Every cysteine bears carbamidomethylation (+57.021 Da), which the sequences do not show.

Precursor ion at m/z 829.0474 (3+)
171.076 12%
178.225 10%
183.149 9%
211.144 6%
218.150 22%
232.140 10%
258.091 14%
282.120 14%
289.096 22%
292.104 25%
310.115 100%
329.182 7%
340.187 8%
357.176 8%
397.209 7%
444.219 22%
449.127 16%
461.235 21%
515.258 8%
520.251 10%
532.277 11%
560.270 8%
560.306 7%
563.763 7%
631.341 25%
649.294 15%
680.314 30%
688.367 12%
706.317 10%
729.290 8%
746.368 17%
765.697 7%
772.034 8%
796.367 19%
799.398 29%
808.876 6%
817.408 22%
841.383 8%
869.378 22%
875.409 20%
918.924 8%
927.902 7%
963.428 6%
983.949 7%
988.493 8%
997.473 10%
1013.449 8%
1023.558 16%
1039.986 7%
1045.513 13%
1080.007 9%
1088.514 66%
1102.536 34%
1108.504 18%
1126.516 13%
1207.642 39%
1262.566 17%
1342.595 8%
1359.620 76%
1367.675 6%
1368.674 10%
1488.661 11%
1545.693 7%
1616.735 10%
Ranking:
1) DGHPLEGYKEPCGGLEDAVNEAK, near certain, 99%
Molecular formula: C105H161N29O39S
Theoretical neutral mass: 2484.1227 Da
Precursor error: -0.9 ppm
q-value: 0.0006
From protein: Collagen alpha-1(VI) chain (COL6A1, P12109)
Observed mass: 2484.120 Da
Specificity: one end was not made by the enzyme
Order not fixed by the main ion series: D1-H3, N20-E21, A22-K23
Peaks accounted for:
internal PL-CO: 183.149
internal PL: 211.144
y2: 218.150
internal PC: 258.091
a3: 282.120
b3-H2O: 292.104
b3: 310.115
y3-H2O: 329.182
internal PLE: 340.187
internal GGLE: 357.176
internal PLEG: 397.209
y4: 461.235
b5: 520.251
internal PLEGY: 560.270
y5: 560.306
b10(2+): 563.763
y6: 631.341
b6: 649.294
y13(2+): 680.314
internal PLEGYK: 688.367
b7: 706.317
y7: 746.368
y15(2+): 808.876
a8: 841.383
b8: 869.378
y8: 875.409
y17(2+): 918.924
b17(2+): 927.902
b18(2+): 963.428
y9: 988.493
b9: 997.473
y19(2+): 1039.986
y10: 1045.513
y20-NH3(2+): 1080.007
y20(2+): 1088.514
y11: 1102.536
b10-H2O: 1108.504
b10: 1126.516
y12: 1262.566
y13-NH3: 1342.595
y13: 1359.620
y14: 1488.661

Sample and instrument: Material from Homo sapiens was analysed. Digestion was done with trypsin. How were the spectra acquired? On Orbitrap Fusion Lumos, using HCD.